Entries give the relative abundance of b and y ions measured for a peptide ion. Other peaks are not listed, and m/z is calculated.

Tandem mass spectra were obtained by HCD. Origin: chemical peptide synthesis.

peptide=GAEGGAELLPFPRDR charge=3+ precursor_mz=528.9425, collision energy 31
1013.59[3] "y8"
900.51[8] "y7"
787.42[73] "y6"
728.88[337] "y13^2+"
690.37[6] "y5"
664.36[999] "y12^2+"
635.85[295] "y11^2+"
607.34[131] "y10^2+"
571.82[296] "y9^2+"
543.30[23] "y4"
507.30[320] "y8^2+"
450.76[217] "y7^2+"
443.19[6] "b6"
394.21[306] "y6^2+"
372.15[6] "b5"
345.69[13] "y5^2+"
315.13[44] "b4"
290.15[10] "y2"
272.15[6] "y4^2+"
258.11[91] "b3"
175.12[199] "y1"
129.07[328] "b2"

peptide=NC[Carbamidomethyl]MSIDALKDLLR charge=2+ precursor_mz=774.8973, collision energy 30
1274.71[548] "y11"
1143.67[954] "y10"
1056.64[347] "y9"
943.56[762] "y8"
828.53[379] "y7"
717.88[233] "y12^2+"
644.41[230] "y5"
637.86[305] "y11^2+"
516.31[160] "y4"
493.15[266] "b4"
406.12[350] "b3"
401.29[260] "y3"
288.20[77] "y2"
275.08[999] "b2"
175.12[263] "y1"

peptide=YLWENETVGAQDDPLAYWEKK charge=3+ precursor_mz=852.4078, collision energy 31
1720.85[33] "y15"
1619.81[110] "y14"
1520.74[411] "y13"
1463.72[70] "y12"
1392.68[144] "y11"
1264.62[240] "y10"
1149.59[194] "y9"
1140.03[136] "y19^2+"
1092.50[47] "b9"
1046.99[61] "y18^2+"
1034.57[999] "y8"
982.47[97] "y17^2+"
937.51[107] "y7"
936.41[48] "b7"
860.93[95] "y15^2+"
835.36[55] "b6"
824.43[470] "y6"
810.41[110] "y14^2+"
760.87[168] "y13^2+"
753.39[405] "y5"
732.36[70] "y12^2+"
706.32[25] "b5"
696.84[53] "y11^2+"
632.81[31] "y10^2+"
592.28[81] "b4"
590.33[410] "y4"
575.30[45] "y9^2+"
517.79[219] "y8^2+"
463.23[106] "b3"
404.25[142] "y3"
277.15[329] "b2"
275.21[289] "y2"
147.11[145] "y1"